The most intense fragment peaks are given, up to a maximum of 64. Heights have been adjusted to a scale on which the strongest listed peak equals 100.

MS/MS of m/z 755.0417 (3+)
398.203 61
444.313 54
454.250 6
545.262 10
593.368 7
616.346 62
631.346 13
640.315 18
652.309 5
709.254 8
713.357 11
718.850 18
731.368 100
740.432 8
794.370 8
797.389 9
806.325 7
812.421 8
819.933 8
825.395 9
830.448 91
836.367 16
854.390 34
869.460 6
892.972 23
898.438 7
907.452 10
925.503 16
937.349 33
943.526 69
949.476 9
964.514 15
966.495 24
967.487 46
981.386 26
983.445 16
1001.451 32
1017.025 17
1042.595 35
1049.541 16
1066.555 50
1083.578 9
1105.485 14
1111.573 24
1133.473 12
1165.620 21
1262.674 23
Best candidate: unknown

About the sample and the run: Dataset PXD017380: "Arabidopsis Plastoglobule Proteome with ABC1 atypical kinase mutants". Sample from Arabidopsis thaliana. Digestion: trypsin. The mass spectrometer used for acquisition was Q Exactive.